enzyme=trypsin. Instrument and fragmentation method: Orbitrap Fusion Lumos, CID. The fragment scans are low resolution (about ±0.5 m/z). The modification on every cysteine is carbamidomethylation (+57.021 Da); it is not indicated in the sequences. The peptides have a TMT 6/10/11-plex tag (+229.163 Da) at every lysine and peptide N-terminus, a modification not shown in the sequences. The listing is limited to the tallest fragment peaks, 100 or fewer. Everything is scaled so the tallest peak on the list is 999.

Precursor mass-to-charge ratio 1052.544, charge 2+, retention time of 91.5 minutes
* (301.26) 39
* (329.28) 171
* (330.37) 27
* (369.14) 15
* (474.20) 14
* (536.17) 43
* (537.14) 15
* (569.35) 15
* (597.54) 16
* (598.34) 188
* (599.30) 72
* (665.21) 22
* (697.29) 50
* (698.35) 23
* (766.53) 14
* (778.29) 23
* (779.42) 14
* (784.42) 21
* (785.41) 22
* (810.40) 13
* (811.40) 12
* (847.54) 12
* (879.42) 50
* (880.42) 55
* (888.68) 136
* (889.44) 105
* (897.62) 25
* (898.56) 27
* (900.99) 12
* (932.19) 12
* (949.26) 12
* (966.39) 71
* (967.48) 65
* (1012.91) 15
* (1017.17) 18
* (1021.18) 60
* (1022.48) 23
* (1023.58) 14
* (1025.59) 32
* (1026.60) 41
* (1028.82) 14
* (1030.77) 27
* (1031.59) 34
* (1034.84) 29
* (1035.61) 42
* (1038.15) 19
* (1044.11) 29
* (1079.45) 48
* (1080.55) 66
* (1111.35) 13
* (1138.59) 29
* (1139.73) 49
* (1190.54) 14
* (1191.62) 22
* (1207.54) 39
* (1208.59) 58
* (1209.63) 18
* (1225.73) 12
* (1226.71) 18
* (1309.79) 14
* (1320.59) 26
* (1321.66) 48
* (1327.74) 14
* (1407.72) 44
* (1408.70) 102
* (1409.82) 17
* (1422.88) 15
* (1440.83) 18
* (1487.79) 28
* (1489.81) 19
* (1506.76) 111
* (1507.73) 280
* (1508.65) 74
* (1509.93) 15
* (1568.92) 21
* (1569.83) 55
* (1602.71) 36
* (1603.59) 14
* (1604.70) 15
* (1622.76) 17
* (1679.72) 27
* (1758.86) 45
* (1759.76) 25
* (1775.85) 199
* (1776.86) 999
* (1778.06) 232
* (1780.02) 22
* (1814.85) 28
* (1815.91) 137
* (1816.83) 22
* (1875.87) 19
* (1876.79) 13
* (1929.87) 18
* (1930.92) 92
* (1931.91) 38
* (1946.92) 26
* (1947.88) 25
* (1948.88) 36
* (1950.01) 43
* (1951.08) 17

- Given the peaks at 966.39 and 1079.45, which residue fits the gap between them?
  The gap equals 113.06 and corresponds to leucine or isoleucine (L/I), which has a residue mass of 113.08.

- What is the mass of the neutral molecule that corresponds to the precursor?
  The neutral mass is 2103.073 Da, from (m/z − 1.00728) × 2.

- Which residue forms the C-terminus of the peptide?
  The residue is arginine (R).

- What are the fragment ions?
  y4 = 536.17, y5 = 665.21, y6 = 778.29, y7 = 879.42, y8 = 966.39, y9 = 1079.45, y10 = 1207.54, y11 = 1320.59, y12 = 1407.72, y13 = 1506.76, y16 = 1775.85, y16++ = 888.68, b1 = 329.28, b4 = 598.34, b5 = 697.29, b6 = 784.42, b7 = 897.62, b8 = 1025.59, b9 = 1138.59, b10 = 1225.73, b13 = 1568.92, b15 = 1814.85, y16-NH3 = 1758.86, b10-NH3 = 1208.59, a1 = 301.26, y4 isotope = 537.14, b4 isotope = 599.30, b5 isotope = 698.35, y6 isotope = 779.42, b10-NH3 isotope = 1209.63, y16-NH3 isotope = 1759.76

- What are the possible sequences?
  VPGDVSLQLSTLEMDDR [0.99]

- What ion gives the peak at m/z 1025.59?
  What appears at m/z 1025.59 is b8, namely the first 8 residues (VPGDVSLQ), charge 1+.

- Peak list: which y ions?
  y4, y5, y6, y7, y8, y9, y10, y11, y12, y13 and y16.

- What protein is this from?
  V-set and immunoglobulin domain-containing protein 4 (VSIG4, Q9Y279), residues 92 to 108.